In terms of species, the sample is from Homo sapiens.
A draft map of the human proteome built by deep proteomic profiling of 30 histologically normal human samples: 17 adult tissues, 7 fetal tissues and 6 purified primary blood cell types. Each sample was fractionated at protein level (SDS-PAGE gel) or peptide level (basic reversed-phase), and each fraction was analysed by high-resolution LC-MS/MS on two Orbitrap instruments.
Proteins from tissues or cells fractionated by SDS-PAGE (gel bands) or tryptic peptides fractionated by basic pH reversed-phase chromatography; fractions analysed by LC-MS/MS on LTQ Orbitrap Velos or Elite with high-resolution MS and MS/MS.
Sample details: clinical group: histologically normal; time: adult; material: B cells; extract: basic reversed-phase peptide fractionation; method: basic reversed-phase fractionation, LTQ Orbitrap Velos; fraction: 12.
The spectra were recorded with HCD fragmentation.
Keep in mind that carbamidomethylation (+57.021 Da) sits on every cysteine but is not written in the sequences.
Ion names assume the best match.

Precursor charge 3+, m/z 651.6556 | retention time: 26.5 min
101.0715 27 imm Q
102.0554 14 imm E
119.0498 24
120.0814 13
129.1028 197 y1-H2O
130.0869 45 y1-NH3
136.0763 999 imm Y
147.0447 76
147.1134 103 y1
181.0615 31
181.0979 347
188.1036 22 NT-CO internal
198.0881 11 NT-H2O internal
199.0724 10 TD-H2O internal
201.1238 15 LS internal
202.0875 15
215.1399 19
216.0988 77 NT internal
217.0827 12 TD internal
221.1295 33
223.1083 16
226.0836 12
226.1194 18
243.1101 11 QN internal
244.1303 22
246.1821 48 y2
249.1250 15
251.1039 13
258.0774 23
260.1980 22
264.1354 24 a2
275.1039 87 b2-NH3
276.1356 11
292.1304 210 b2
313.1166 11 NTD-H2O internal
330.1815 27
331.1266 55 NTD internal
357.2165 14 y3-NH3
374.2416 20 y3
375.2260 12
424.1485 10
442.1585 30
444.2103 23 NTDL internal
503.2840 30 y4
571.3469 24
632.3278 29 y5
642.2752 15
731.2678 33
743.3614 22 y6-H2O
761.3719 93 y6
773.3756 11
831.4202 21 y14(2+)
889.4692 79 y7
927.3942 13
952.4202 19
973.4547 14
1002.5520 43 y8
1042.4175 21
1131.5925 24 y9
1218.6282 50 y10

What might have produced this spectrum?
YQNTDLSEIKEEEQVK
Estimated confidence: 0.99

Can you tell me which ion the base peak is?
The signal at m/z 136.0763 is annotated imm Y: the immonium ion of tyrosine.

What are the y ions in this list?
y1, y2, y3, y4, y5, y6, y7, y8, y9, y10 and y14.